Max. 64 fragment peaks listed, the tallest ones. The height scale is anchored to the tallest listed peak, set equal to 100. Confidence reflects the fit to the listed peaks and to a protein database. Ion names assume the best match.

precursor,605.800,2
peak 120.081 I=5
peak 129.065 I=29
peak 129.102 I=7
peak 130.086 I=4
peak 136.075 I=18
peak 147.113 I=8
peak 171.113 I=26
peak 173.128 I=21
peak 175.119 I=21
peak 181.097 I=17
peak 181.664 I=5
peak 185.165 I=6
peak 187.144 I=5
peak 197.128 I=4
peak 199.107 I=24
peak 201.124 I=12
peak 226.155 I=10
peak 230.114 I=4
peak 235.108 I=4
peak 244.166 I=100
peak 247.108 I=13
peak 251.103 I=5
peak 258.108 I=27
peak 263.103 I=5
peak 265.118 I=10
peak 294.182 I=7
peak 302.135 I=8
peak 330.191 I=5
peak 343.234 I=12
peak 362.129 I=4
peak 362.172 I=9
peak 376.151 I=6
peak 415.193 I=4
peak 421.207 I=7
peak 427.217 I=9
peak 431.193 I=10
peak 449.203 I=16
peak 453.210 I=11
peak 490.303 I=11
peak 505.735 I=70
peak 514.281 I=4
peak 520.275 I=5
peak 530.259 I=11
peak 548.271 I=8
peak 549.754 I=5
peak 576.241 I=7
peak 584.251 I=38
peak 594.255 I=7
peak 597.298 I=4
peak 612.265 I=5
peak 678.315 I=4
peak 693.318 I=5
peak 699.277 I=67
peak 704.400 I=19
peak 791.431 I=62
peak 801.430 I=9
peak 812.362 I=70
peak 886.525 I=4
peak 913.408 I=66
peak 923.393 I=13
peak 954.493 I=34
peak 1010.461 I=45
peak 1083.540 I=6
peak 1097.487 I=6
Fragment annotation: y1 (175.12), y3 (453.21), y4 (584.25), y5 (699.28), y6 (812.36), y7 (913.41), y8 (1010.46), y8^2+ (505.74), y9 (1097.49), b2 (201.12), a2 (173.13), int PT-CO (171.11), int PT-H2O (181.10), int PT (199.11), int PTID (427.22), immonium Y (136.08)
Peptide call: LSPTIDMYDR, 90%
Mods: none; Elemental formula: C52H83N13O18S; Theoretical neutral mass: 1209.5700 Da; Matched intensity: 48%; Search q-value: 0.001; Organism: Mycobacterium tuberculosis; Order taken from the database: Y8-D9

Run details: Material from Mycobacterium tuberculosis H37Rv was analysed. The protein sample was treated with trypsin for digestion. Mass spectrometer used: Orbitrap Eclipse.